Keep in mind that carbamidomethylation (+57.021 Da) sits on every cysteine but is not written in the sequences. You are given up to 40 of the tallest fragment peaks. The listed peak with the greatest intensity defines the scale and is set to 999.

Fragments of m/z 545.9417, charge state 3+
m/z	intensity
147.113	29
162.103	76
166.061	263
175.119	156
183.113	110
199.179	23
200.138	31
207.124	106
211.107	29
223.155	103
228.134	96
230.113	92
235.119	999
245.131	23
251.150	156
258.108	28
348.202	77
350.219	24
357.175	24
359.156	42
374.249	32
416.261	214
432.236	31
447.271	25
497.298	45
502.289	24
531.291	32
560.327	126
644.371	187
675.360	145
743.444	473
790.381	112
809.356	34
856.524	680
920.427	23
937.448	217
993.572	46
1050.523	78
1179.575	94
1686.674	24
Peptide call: LNTQEIFDDWARK
Est. probability: 99%
Lower-ranked matches: none found
Modified residues: none; Formula: C73H110N20O23; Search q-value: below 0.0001; Protein's organism: Homo sapiens; Residues whose order the peaks leave open: L1-N2, T3-Q4, A11-R12
Assignments: {"y1": 147.11, "a2": 200.14, "b2-NH3": 211.11, "b2": 228.13, "y3": 374.25, "y4": 560.33, "y5": 675.36, "y6": 790.38, "y7-NH3": 920.43, "y7": 937.45, "y8": 1050.52, "y9": 1179.58}

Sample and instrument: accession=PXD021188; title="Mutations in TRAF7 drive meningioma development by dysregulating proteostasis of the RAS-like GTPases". Sample from Homo sapiens. The sample: material: primary meningeal cells; extract: tryptic digest, total proteome. The digest was prepared with trypsin. MS/MS acquired on Q Exactive HF.